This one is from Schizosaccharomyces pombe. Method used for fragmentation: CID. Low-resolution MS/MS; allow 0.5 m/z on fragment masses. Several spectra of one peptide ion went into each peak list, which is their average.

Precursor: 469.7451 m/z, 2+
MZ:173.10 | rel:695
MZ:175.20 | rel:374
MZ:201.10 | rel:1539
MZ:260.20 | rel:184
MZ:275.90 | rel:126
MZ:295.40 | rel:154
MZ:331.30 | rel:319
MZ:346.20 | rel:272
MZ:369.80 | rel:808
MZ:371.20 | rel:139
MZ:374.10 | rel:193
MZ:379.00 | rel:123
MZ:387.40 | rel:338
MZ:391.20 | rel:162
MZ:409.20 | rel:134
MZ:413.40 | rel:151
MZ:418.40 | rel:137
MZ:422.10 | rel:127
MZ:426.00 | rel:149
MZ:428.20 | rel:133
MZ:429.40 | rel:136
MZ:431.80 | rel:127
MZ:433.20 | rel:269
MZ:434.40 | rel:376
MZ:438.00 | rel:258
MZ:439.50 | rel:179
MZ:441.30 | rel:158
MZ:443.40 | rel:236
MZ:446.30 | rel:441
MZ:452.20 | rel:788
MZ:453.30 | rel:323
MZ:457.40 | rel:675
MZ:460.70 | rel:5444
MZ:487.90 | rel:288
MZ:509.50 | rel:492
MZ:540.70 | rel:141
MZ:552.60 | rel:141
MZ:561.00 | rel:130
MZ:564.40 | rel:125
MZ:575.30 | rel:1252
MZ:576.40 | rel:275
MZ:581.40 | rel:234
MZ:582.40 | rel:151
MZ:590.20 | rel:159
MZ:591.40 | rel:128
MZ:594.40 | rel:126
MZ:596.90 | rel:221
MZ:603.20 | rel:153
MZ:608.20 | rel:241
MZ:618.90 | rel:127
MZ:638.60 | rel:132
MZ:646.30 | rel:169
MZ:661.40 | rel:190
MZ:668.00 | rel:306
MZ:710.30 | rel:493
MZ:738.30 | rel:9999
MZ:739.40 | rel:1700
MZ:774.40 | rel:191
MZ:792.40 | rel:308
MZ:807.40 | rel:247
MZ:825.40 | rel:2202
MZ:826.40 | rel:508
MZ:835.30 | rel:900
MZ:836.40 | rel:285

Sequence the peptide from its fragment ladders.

The precursor at m/z 469.7451, charge 2+, has a neutral mass of 937.476 Da.

The y series goes from the C-terminus, and its starting value is water plus a proton (19.018):
y? 331.30: +312.28 = a mass that would fit R + R
y? 446.30: +115.00 = D
y? 575.30: +129.00 = E
y? 738.30: +163.00 = Y
y? 825.40: +87.10 = S
From the last y ion to the intact peptide (MH+): 113.08 = L/I

For the b series, read from the N-terminus and start from a proton (1.007):
b2 201.10: +200.09 = possibly A + E, or C + P, or L/I + S, or T + V
b? 608.20: +407.10 = an unread stretch
b? 792.40: +184.20 = possibly A + L/I, or P + S
Whole peptide (MH+, less water) minus the last b ion: 128.07 = K/Q

Together the steps give LSYED{184.20}(K/Q), with each open stretch written as its mass. L = Leu or Ile.

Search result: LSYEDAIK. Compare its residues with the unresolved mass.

184.20 Da is AI, whose residues add up to 184.121.
The whole peptide comes to 937.476 Da, against 937.476 measured.

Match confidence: 99%
Labelled peaks: a2 at 173.10; b2 at 201.10; y3 at 331.30; b3-H2O at 346.20; y6^2 at 369.80; y4 at 446.30; parent-H2O^2 at 460.70; y5 at 575.30; y5 iso1 at 576.40; b5 at 608.20; y6 at 738.30; y6 iso1 at 739.40; b7 at 792.40; y7-H2O at 807.40; y7 at 825.40; y7 iso1 at 826.40